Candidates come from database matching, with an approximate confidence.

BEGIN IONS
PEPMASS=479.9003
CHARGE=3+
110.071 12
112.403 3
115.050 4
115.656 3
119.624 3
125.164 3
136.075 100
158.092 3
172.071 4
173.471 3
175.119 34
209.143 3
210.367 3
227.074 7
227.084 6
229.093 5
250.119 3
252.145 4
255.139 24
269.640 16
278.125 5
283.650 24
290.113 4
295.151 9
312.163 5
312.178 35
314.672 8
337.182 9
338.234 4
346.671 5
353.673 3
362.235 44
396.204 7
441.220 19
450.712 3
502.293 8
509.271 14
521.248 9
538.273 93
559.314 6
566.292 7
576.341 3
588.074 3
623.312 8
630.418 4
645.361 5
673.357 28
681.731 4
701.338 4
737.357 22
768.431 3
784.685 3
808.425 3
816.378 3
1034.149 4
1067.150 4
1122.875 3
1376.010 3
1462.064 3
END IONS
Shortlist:
- [TMTpro]-GM[Oxidation]GGNYPEHR, 99%
Modifications: a TMTpro tag on the N-terminus and oxidation on M2
Theoretical neutral mass: 1436.6791 Da
Mass error: -0.0 ppm
Matched intensity: 72%
Bond coverage: 9 of 9
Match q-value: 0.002
Residues the ladder does not order: none
Fragment matches:
m/z 110.071: H immonium
m/z 115.050: internal-GG
m/z 136.075: Y immonium
m/z 158.092: y1-17
m/z 172.071: internal-GN
m/z 175.119: y1
m/z 229.093: internal-GGN
m/z 269.640: y4^2
m/z 295.151: y2-17
m/z 312.178: y2
m/z 362.235: b1
m/z 441.220: y3
m/z 502.293: b3-64
m/z 509.271: b2
m/z 521.248: y4-17
m/z 538.273: y4
m/z 559.314: b4-64
m/z 566.292: b3
m/z 623.312: b4
m/z 673.357: b5-64
m/z 701.338: y5
m/z 737.357: b5

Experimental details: Digestion protease: trypsin. Instrument: Orbitrap Exploris 480. Charge deconvolution was applied to those fragments whose charge was readable.